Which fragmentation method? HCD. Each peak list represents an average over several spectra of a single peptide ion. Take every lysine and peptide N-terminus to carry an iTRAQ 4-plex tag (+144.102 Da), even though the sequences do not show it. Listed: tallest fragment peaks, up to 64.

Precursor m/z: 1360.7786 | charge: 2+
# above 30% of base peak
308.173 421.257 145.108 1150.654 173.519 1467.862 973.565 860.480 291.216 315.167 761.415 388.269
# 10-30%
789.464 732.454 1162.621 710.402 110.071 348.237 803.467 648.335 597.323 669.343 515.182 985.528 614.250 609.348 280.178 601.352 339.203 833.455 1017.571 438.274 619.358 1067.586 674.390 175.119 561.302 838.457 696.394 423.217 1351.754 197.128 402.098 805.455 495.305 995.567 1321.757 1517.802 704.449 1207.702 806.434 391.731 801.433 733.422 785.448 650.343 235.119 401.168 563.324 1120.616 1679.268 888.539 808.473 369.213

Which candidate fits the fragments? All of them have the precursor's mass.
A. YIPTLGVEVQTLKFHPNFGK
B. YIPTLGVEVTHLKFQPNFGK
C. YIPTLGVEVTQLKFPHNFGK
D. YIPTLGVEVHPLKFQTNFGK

Answer: D (YIPTLGVEVHPLKFQTNFGK). The number of matched b and y ions is 12 for A, 13 for B, 12 for C and 16 for D.

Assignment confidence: confident, 99%
Annotated peaks: imm H (110.071); intact tag (145.108); internal-HP (235.119); a1 (280.178); y1 (291.216); b1 (308.173); y2 (348.237); internal-PTLG (369.213); b2 (421.257); y3 (495.305); internal-PTLGVE (597.323); b4-H2O (601.352); y4 (609.348); b4 (619.358); a5 (704.449); y5 (710.402); b5 (732.454); b6 (789.464); y6 (838.457); b7 (888.539); y7 (985.528); b8 (1017.571); y18^2+ (1150.654); y10 (1467.862)